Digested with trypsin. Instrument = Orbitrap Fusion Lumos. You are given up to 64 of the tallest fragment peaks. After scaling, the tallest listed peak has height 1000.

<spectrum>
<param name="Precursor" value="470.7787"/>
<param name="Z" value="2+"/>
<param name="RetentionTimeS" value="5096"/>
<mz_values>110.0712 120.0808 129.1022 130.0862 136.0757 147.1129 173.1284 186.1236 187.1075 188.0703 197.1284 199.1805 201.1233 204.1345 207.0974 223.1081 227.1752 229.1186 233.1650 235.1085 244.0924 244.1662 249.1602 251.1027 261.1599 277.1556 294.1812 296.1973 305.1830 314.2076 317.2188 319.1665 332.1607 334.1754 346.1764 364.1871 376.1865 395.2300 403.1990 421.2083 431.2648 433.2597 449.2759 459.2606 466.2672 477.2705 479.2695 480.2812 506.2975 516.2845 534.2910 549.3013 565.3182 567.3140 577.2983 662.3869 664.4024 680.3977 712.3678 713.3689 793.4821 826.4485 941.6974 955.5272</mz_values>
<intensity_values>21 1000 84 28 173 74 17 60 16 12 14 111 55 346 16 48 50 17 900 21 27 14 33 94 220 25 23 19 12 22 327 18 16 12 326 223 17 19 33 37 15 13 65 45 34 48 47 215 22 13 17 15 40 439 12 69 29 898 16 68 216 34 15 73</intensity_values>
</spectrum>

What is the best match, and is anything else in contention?
FLLSYLGK [very strong]

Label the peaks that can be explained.
F immonium	120.0808
a2	233.1650
y6	680.3977
y5	567.3140
y2	204.1345
y3	317.2188
internal-LSY-H2O	346.1764
internal-LSY	364.1871
b2	261.1599
y7	793.4821
y4	480.2812
Y immonium	136.0757
internal-LL-CO	199.1805
internal-SY	251.1027
y1-H2O	129.1022
y1	147.1129
y6-H2O	662.3869
y2-H2O	186.1236
internal-LS	201.1233
internal-LL	227.1752
internal-SY-CO	223.1081
internal-LLSY	477.2705
internal-SYLG	421.2083
internal-YL-CO	249.1602
y1-NH3	130.0862
internal-YL	277.1556
internal-LLS	314.2076
internal-LLS-H2O	296.1973
internal-LS-CO	173.1284
y2-NH3	187.1075
y5-H2O	549.3013
internal-YLG	334.1754

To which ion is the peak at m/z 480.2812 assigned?
m/z 480.2812 is due to y4, that is, the last 4 residues (YLGK), charge 1+.